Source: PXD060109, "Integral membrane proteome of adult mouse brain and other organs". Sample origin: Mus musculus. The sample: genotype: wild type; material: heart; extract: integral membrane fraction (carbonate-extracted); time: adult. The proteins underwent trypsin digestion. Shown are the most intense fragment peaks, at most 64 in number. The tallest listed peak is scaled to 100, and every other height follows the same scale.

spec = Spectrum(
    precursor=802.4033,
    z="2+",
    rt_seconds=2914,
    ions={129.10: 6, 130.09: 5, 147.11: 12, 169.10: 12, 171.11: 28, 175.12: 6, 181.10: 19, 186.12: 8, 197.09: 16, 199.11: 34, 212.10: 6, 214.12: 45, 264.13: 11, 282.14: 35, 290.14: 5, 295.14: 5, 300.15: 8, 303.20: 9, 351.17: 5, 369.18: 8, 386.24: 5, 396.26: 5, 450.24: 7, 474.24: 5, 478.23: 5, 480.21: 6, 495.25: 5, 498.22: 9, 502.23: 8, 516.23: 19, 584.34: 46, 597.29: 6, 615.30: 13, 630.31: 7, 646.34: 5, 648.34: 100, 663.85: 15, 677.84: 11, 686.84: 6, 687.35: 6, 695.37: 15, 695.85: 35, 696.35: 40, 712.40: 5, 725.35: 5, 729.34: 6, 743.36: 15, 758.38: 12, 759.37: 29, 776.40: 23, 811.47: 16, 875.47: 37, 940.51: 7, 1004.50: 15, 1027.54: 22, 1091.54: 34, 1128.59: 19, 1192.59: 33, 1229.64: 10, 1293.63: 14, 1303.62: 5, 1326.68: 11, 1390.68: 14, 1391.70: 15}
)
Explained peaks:
147.11,y1
303.20,y3
450.24,y4
648.34,y6
776.40,y7
875.47,y8
1004.50,y9
1091.54,y10
1192.59,y11
1293.63,y12
1390.68,y13
695.85,y13 2+
214.12,b2
729.34,b7
129.10,y1-H2O
130.09,y1-NH3
386.24,y4-CH4SO
584.34,y6-CH4SO
712.40,y7-CH4SO
758.38,y7-H2O
759.37,y7-NH3
811.47,y8-CH4SO
940.51,y9-CH4SO
1027.54,y10-CH4SO
1128.59,y11-CH4SO
1229.64,y12-CH4SO
1326.68,y13-CH4SO
663.85,y13-CH4SO 2+
686.84,y13-H2O 2+
197.09,b2-NH3
495.25,b5-H2O
186.12,a2
171.11,int. PT-CO
181.10,int. PT-H2O
199.11,int. PT
212.10,int. NP
282.14,int. PTT-H2O
300.15,int. PTT
502.23,int. PTM(ox)GV
516.23,int. PTTSE
615.30,int. PTTSEV
687.35,y13-H2O 2+ iso1
696.35,y13 2+ iso1
Suggested sequence: VNPTTSEVQPTM(ox)GVK [0.99]
Mods: oxidation on M12 | Chemical formula: C67H114N18O25S | Precursor mass error: -0.2 ppm | Bonds covered: 11 of 14 | Species: Mus musculus | Measured neutral mass: 1602.792 Da | Order not fixed by the main ion series: V1-N2, P10-T11, G13-V14